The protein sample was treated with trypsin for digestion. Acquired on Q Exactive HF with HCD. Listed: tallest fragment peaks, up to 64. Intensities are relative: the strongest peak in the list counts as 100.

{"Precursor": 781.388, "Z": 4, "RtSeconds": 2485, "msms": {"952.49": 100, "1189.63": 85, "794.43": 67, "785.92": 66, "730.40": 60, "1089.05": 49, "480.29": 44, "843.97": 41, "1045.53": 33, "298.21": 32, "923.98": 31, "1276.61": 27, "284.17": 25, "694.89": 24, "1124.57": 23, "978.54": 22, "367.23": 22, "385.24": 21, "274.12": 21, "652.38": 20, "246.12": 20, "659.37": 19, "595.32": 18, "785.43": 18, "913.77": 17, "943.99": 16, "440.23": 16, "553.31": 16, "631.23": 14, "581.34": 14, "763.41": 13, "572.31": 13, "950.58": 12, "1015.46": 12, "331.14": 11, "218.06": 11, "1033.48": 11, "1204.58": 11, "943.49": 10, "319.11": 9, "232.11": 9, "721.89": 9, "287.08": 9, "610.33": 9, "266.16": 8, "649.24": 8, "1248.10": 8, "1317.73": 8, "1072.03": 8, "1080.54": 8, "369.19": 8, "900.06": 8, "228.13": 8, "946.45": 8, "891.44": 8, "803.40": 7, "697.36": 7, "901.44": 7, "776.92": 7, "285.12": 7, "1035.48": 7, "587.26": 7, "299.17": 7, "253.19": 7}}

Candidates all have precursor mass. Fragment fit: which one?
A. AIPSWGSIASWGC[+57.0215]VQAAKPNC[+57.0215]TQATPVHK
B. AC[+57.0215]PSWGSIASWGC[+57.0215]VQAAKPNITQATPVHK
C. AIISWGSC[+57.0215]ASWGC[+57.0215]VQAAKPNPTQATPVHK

Option C. Looking at matched b and y ions, we get 4 for A, 4 for B and 27 for C.

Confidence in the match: very high, 99%
Interpreted peaks: y2 at 284.17, y4 at 480.29, y5 at 581.34, y6 at 652.38, y9 at 978.54, y11 at 1189.63, y11++ at 595.32, y12 at 1317.73, y12++ at 659.37, y13++ at 694.89, y14++ at 730.40, y15++ at 794.43, y16++ at 843.97, y17++ at 923.98, y18++ at 952.49, y19++ at 1045.53, y19+++ at 697.36, y20++ at 1089.05, y21++ at 1124.57, y22++ at 1204.58, y22+++ at 803.40, y23++ at 1248.10, y24++ at 1276.61, b3 at 298.21, b4 at 385.24, b9 at 946.45, b10 at 1033.48, y2-H2O at 266.16, y7-NH3 at 763.41, y14-NH3++ at 721.89, y15-H2O++ at 785.43, y15-NH3++ at 785.92, y18-H2O++ at 943.49, y18-NH3++ at 943.99, y20-NH3++ at 1080.54, b4-H2O at 367.23, b5-H2O at 553.31, b6-H2O at 610.33, b10-H2O at 1015.46, int GC[+57.0215] at 218.06, int VQ at 228.13, int SW-CO at 246.12, int SW at 274.12, int VQA at 299.17, int SC[+57.0215]A at 319.11, int SWG at 331.14